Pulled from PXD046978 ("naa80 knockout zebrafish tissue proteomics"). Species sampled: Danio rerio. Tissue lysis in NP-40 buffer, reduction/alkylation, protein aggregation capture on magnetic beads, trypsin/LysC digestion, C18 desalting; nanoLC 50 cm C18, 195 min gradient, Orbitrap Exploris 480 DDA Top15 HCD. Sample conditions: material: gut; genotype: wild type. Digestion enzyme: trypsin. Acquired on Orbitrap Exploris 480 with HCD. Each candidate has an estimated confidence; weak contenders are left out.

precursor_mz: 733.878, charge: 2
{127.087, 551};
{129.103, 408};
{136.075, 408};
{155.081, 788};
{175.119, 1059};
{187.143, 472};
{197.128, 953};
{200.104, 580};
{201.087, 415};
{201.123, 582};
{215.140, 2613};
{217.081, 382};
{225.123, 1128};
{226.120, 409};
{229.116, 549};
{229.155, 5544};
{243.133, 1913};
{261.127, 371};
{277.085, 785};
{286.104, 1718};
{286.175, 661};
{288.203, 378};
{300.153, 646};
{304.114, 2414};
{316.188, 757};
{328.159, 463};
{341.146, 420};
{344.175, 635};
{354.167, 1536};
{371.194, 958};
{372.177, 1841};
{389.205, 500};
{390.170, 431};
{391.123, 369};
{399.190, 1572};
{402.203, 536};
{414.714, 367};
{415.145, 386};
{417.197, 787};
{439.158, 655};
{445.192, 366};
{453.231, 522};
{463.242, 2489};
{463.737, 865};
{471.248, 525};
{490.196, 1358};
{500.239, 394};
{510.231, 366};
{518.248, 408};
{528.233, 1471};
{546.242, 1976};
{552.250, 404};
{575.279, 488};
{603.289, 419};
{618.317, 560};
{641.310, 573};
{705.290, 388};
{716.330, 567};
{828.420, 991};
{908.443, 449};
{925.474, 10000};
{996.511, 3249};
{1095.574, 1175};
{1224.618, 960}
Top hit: EIEVAPPQEGEIR [99%]
PTMs: none; Molecular formula: C63H103N17O23; Calculated mass: 1465.7413 Da; Intensity explained: 48%; Precursor neutral mass: 1465.741 Da; Peptide ends: one end was not made by the enzyme
Peak assignments: 175.12: y1+ | 288.20: y2+ | 828.42: y7+ | 414.71: y7++ | 925.47: y8+ | 463.24: y8++ | 996.51: y9+ | 1095.57: y10+ | 1224.62: y11+ | 243.13: b2+ | 372.18: b3+ | 471.25: b4+ | 908.44: y8-NH3+ | 225.12: b2-H2O+ | 354.17: b3-H2O+ | 453.23: b4-H2O+ | 215.14: a2+ | 201.12: int(EV-CO) | 226.12: int(PQ) | 229.12: int(EV) | 300.15: int(EVA)